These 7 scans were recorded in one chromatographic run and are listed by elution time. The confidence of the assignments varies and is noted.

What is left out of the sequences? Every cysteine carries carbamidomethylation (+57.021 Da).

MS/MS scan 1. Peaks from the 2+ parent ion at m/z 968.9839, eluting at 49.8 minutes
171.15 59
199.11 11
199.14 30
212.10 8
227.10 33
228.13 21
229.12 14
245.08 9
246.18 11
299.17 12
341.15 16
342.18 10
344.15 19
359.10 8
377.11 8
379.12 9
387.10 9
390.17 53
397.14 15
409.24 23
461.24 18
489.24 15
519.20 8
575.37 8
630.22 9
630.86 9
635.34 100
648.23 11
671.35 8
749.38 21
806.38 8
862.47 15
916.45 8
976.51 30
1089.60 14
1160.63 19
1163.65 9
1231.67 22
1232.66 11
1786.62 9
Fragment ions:
246.18 y2
409.24 y3
635.34 y5
749.38 y6
862.47 y7
976.51 y8
1089.60 y9
1160.63 y10
1231.67 y11
199.14 b2
171.15 a2
199.11 int. PE-CO
212.10 int. NP
227.10 int. PE
228.13 int. IN
229.12 int. VE
245.08 int. ED
299.17 int. AIN
341.15 int. NPE
342.18 int. NLN
344.15 int. VED
359.10 int. DCT-H2O
377.11 int. DCT
390.17 int. PEY
489.24 int. PEYV
Likeliest peptide: VVEDCTAAINLNPEYVK isolated at M+2 [0.99]

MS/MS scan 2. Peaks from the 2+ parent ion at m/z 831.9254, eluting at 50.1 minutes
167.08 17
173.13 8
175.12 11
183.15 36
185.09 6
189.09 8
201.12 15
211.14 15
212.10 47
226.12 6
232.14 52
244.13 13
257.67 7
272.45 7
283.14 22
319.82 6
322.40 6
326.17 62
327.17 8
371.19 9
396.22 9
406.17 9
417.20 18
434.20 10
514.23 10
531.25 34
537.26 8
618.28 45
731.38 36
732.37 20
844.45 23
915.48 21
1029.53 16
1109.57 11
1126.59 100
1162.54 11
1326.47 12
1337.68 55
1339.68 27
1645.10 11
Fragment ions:
175.12 y1
232.14 y2
434.20 y4
531.25 y5
618.28 y6
731.38 y7
844.45 y8
915.48 y9
1029.53 y10
1126.59 y11
1337.68 y13
211.14 b2
326.17 b3
537.26 b5
514.23 y5-NH3
1109.57 y11-NH3
183.15 a2
167.08 int. SP-H2O
173.13 int. LS-CO
185.09 int. SP
201.12 int. LS
212.10 int. PN
283.14 int. PNA
396.22 int. PNAL
Likeliest peptide: PLDPNPNALLSPSDGR [0.99]

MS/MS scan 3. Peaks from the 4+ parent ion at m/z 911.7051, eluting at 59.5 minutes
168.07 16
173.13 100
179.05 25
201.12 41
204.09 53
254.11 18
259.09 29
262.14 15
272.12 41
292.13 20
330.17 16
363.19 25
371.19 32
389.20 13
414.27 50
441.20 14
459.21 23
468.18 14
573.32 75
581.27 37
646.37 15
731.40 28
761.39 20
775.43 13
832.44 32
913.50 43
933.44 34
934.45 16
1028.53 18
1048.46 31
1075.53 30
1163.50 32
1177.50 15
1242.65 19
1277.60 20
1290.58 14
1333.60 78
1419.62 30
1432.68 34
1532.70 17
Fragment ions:
262.14 y2
363.19 y3
573.32 y5
731.40 y7
832.44 y8
1075.53 y10
201.12 b2
330.17 b3
459.21 b4
934.45 b17^2
1532.70 y15-NH3
441.20 b4-H2O
1242.65 b12-H2O
173.13 a2
Likeliest peptide: TVEELSPTAGKFNLENHLLGGCSIDQTGTPLTDK isolated at M+1 [0.90]

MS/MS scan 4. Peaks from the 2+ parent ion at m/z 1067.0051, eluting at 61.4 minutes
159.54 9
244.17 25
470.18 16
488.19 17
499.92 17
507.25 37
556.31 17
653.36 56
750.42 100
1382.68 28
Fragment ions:
244.17 y2
556.31 y5
653.36 y6
750.42 y7
1382.68 y13
488.19 b5
470.18 b5-H2O
507.25 int. PPPSQ
Likeliest peptide: SGLDDFNPVFDSSPPPSQPK isolated at M+2 [0.90]

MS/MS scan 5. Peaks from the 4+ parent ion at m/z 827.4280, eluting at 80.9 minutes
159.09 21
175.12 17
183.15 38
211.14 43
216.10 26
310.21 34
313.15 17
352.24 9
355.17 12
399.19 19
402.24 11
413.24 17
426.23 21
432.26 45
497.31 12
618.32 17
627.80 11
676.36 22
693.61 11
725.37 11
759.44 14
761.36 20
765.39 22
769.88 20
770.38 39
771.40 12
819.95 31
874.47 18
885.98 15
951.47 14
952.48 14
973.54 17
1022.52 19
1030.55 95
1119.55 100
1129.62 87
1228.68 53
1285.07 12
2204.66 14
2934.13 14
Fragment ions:
175.12 y1
402.24 y3
618.32 y5
765.39 y6
951.47 y7
1022.52 y8
1119.55 y9
885.98 b16^2
352.24 b3-H2O
310.21 int. LPV
355.17 int. PAW
399.19 int. PVSD
159.09 immonium W
952.48 y7+i
Likeliest peptide: IKQTTAN[Deamidated]EIKLPVSDMVMSVPAWFTDVQR isolated at M+1 [0.80]; alternatively IKQTTANEIKLPVSDMVMSVPAWFTDVQR isolated at M+2 [0.05]
A deamidated peptide is hard to tell from a heavier isotope of the unmodified one.

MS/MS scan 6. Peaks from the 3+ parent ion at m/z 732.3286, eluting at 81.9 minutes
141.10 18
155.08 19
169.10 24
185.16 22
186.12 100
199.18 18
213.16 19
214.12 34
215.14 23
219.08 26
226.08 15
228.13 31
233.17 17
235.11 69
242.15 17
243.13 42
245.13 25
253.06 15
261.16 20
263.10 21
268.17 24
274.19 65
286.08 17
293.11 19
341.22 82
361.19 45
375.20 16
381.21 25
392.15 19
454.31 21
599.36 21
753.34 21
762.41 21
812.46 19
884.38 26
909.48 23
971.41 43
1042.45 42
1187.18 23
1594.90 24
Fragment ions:
381.21 y3
753.34 y6
884.38 y7
971.41 y8
1042.45 y9
214.12 b2
361.19 b3
186.12 a2
Likeliest peptide: NVFLTDMANFASMNEEYAK [0.90]

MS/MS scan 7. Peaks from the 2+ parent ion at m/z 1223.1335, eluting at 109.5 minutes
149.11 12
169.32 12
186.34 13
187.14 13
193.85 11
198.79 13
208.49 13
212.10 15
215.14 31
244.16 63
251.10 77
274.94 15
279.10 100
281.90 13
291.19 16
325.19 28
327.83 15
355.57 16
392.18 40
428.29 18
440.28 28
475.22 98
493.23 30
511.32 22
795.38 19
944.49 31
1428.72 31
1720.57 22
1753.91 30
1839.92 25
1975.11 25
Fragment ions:
244.16 y2
440.28 y4
511.32 y5
944.49 y9
1428.72 y13
1839.92 y17
279.10 b2
392.18 b3
493.23 b4
475.22 b4-H2O
251.10 a2
187.14 int. LT-CO
212.10 int. PN
215.14 int. LT
Likeliest peptide: DYLTISPNLLEELMNSTAPVPK [0.90]

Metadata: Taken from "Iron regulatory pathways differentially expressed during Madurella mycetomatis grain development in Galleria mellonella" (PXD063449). Sample organism: Madurella mycetomatis. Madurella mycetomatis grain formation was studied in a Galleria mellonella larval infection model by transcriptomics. The sample: strain: MM55; material: mycelia; treatment: iron limitation; time: 7 days; medium: iron-deplete yeast nitrogen base with glucose and glutamine, pH 6.5; extract: SDS lysate, FASP tryptic digest. Digestion was done with trypsin. Tandem mass spectra were obtained on Q Exactive by means of HCD fragmentation.